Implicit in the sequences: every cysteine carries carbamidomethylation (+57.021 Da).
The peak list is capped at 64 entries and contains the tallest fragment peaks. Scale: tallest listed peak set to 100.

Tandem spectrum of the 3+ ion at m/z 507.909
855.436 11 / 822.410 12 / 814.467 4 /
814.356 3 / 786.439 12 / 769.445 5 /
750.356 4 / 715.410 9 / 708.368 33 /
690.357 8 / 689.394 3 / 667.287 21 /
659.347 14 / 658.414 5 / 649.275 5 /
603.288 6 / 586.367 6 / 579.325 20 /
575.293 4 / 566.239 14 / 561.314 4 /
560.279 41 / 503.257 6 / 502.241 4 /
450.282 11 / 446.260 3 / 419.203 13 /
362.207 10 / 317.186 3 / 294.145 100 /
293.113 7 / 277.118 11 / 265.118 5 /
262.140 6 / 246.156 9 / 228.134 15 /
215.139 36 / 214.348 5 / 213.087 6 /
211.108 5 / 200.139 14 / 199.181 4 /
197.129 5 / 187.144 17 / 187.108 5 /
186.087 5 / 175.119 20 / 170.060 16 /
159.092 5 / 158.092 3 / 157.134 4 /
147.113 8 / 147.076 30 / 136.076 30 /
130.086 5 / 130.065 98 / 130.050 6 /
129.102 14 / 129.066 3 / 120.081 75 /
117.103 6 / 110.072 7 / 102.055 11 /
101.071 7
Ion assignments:
* 102.06 = Imm-E
* 120.08 = Imm-F
* 158.09 = y1-NH3
* 175.12 = y1
* 419.20 = b3
* 450.28 = y3
* 502.24 = b4-CH4SO
* 561.31 = y4-H2O
* 566.24 = b4
* 579.33 = y4
* 603.29 = b5-CH4SO
* 649.28 = b5-H2O
* 667.29 = b5
* 690.36 = y5-H2O
* 708.37 = y5
* 750.36 = b6-CH4SO
* 814.36 = b6
* 855.44 = y6
Best match: RFDM(+15.99)TFEEFKR (0.99)
Calculated mass: 1520.7082 Da; Intensity explained: 30%; Bonds covered: 7 of 10; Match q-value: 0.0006; Residues the ladder does not order: R1-D3, F9-K10

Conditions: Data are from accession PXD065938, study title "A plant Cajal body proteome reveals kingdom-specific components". Source species: Nicotiana benthamiana. Experimental condition: material: leaf; extract: streptavidin-enriched biotinylated proteins; treatment: biotin labelling; method: Q Exactive HF, top7; pooled peak list. Protein cleavage by trypsin. Processing: isotope clusters collapsed and converted to charge 1; other peaks left as measured.